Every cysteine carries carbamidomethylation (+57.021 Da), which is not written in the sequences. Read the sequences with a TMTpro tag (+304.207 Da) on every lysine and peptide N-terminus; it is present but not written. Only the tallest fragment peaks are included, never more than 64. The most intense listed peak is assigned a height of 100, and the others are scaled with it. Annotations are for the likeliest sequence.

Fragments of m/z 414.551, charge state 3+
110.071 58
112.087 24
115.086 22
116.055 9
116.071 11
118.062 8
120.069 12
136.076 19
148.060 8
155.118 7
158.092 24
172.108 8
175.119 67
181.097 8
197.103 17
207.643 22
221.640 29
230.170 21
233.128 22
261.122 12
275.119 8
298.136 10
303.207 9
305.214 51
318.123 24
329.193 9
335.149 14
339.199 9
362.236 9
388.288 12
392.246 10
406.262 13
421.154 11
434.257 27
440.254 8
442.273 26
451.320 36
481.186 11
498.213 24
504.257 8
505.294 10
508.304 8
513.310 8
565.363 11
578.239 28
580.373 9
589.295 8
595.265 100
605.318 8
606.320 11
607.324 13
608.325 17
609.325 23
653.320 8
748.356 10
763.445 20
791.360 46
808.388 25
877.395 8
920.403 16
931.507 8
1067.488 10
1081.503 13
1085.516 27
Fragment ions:
ion	m/z
imm(R-NH3)	112.087
imm(Y)	136.076
y1-NH3	158.092
y1	175.119
y4^2	298.136
intact tag	305.214
y2-NH3	318.123
y2	335.149
a1	406.262
internal PYC	421.154
b1	434.257
y3-NH3	481.186
y3	498.213
y4-NH3	578.239
y4	595.265
y6-NH3	791.360
y6	808.388
Assignment: EGRPYCR
ID confidence: confident
PTMs: only the fixed ones
Explained intensity: 44%
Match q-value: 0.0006
Protein's organism: Mus musculus
Stretches of unproven order: G2-R3

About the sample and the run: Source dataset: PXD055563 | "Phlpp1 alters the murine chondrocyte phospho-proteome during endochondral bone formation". Organism of origin: Mus musculus. Experimental condition: material: chondrocytes; extract: total protein (unenriched); fraction: 04. enzyme=trypsin. Spectra were acquired on Orbitrap Fusion Lumos.